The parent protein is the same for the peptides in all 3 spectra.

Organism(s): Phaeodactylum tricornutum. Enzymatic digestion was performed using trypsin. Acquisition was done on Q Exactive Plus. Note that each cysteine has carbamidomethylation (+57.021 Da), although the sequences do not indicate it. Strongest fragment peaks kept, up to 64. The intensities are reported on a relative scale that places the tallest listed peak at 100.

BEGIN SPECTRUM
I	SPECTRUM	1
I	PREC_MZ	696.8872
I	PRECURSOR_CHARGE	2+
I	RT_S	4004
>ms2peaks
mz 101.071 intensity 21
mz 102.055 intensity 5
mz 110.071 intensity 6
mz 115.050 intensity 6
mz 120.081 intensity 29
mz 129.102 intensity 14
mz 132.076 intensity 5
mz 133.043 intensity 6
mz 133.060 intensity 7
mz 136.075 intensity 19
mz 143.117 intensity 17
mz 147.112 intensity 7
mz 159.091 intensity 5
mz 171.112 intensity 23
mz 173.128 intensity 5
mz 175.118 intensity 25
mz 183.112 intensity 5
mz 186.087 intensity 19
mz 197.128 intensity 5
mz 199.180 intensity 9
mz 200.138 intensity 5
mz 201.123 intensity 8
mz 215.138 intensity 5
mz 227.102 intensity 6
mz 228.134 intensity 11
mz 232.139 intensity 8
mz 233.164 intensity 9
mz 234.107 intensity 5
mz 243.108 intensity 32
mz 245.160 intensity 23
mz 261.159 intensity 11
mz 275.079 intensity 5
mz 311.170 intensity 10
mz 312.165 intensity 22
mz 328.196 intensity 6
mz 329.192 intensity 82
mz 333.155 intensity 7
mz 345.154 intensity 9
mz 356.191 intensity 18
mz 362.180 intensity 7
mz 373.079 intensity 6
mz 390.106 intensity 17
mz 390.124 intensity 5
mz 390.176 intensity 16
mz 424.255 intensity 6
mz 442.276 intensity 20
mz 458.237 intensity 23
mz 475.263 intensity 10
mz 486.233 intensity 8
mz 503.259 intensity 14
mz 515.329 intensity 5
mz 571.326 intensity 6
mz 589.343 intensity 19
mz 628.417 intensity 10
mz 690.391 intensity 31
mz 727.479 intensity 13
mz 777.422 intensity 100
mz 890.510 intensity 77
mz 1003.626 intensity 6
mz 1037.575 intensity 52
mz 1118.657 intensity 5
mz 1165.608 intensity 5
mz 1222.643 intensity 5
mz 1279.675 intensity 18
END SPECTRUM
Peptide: IGGQFLSTFLPGR - very strong, 99%
Peak assignments: imm Q = 101.071, int GG = 115.050, imm F = 120.081, a(2)+ = 143.117, b(2)+ = 171.112, int LS-CO = 173.128, y(1)+ = 175.118, int LS-H2O = 183.112, int GQ = 186.087, a(3)+ = 200.138, int LS = 201.123, b(3)+ = 228.134, y(2)+ = 232.139, int FL-CO = 233.164, int GGQ = 243.108, int FL = 261.159, y(3)-NH3+ = 312.165, a(4)+ = 328.196, y(3)+ = 329.192, int GQF = 333.155, b(4)+ = 356.191, int GGQF = 390.176, y(4)+ = 442.276, a(5)+ = 475.263, b(5)-NH3+ = 486.233, b(5)+ = 503.259, y(5)+ = 589.343, y(6)+ = 690.391, y(7)+ = 777.422, y(8)+ = 890.510, y(9)+ = 1037.575, y(11)+ = 1222.643, y(12)+ = 1279.675

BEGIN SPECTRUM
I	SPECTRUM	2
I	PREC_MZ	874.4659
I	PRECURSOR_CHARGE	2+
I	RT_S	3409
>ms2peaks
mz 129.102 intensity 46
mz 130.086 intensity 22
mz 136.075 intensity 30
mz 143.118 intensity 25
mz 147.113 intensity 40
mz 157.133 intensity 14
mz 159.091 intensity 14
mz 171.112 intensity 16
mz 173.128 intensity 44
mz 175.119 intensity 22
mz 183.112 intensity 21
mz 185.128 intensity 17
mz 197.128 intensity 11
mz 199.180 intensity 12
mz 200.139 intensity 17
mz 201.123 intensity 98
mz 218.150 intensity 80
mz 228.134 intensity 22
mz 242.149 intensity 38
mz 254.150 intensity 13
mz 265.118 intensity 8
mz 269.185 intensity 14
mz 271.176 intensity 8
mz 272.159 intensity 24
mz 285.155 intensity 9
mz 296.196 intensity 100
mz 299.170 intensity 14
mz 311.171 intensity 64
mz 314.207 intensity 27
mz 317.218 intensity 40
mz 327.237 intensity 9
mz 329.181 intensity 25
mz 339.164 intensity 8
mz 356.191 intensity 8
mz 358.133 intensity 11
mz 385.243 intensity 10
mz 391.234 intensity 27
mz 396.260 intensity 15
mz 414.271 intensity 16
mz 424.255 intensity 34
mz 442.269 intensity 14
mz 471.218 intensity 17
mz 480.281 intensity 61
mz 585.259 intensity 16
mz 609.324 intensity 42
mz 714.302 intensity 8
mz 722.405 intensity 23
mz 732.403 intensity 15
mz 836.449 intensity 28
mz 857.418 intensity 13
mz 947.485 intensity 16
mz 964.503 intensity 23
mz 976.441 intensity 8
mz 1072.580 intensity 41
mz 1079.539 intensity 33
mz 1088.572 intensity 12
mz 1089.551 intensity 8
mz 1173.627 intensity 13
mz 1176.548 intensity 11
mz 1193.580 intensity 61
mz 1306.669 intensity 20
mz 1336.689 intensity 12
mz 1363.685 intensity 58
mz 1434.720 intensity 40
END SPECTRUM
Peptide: ISIAGLNDQNLEYVAK - very strong, 99%
Peak assignments: y(1)-H2O+ = 129.102, y(1)-NH3+ = 130.086, imm Y = 136.075, int GL-CO = 143.118, y(1)+ = 147.113, int IA-CO = 157.133, int GL = 171.112, a(2)+ = 173.128, b(2)-H2O+ = 183.112, int IA = 185.128, y(2)-H2O+ = 200.139, b(2)+ = 201.123, y(2)+ = 218.150, int LN = 228.134, int IAG = 242.149, int SIA-H2O = 254.150, int SIA = 272.159, int GLN = 285.155, b(3)-H2O+ = 296.196, b(3)+ = 314.207, y(3)+ = 317.218, int SIAG = 329.181, int QNL = 356.191, int NDQ = 358.133, b(4)+ = 385.243, a(5)+ = 414.271, b(5)-H2O+ = 424.255, b(5)+ = 442.269, int LNDQ = 471.218, y(4)+ = 480.281, y(5)+ = 609.324, y(6)+ = 722.405, y(7)+ = 836.449, y(8)-NH3+ = 947.485, y(8)+ = 964.503, y(9)+ = 1079.539, y(10)-NH3+ = 1176.548, y(10)+ = 1193.580, y(11)+ = 1306.669, y(12)+ = 1363.685, y(13)+ = 1434.720

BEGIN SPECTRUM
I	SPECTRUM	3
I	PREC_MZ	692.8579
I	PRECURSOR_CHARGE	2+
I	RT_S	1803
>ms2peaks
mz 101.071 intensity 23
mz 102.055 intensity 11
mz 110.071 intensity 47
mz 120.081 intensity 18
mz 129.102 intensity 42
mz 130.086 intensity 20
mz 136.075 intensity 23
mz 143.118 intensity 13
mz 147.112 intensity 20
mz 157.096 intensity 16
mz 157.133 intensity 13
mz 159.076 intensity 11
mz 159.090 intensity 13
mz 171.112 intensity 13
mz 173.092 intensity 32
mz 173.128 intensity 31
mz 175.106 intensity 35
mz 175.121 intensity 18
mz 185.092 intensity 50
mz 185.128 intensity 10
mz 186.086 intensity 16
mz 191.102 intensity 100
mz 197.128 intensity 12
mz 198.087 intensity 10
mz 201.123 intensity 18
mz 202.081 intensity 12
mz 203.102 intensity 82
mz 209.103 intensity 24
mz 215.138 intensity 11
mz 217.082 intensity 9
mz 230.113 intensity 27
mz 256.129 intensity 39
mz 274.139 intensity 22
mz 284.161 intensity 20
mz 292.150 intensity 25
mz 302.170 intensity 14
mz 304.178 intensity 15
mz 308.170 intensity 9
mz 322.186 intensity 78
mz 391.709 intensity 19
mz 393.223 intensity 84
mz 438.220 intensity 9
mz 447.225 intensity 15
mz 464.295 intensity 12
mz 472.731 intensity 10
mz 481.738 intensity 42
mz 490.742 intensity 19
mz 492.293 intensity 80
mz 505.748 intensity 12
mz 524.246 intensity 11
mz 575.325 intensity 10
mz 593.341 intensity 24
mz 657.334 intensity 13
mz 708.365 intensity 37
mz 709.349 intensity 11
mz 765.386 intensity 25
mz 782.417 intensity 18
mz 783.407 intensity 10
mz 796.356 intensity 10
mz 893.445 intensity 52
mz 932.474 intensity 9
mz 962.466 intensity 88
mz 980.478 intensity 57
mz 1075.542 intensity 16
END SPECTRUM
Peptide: AIHAVTDGQSITTA - very strong, 99%
Peak assignments: imm Q = 101.071, imm H = 110.071, int AV-CO = 143.118, a(2)+ = 157.133, int AV = 171.112, y(2)-H2O+ = 173.092, int VT-CO = 173.128, int TT-CO = 175.106, int TT-H2O = 185.092, b(2)+ = 185.128, int GQ = 186.086, y(2)+ = 191.102, int IT-H2O = 197.128, int VT = 201.123, int TT = 203.102, int HA = 209.103, int IT = 215.138, int TD = 217.082, y(3)-H2O+ = 274.139, int SIT-H2O = 284.161, y(3)+ = 292.150, int SIT = 302.170, b(3)-H2O+ = 304.178, int HAV = 308.170, b(3)+ = 322.186, b(4)+ = 393.223, b(9)-H2O++ = 438.220, b(9)++ = 447.225, a(5)+ = 464.295, b(10)-H2O++ = 481.738, b(10)++ = 490.742, b(5)+ = 492.293, b(6)-H2O+ = 575.325, b(6)+ = 593.341, y(13)++ = 657.334, b(7)+ = 708.365, b(8)+ = 765.386, b(9)+ = 893.445, b(10)-H2O+ = 962.466, b(10)+ = 980.478, b(11)-H2O+ = 1075.542

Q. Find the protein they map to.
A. aspartate transaminase (AAT_1, B7G9Y7).

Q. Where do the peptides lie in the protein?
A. IGGQFLSTFLPGR (139-151), ISIAGLNDQNLEYVAK (406-421), AIHAVTDGQSITTA (422-435).

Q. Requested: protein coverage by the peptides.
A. covered=43; length=435 residues; coverage=10%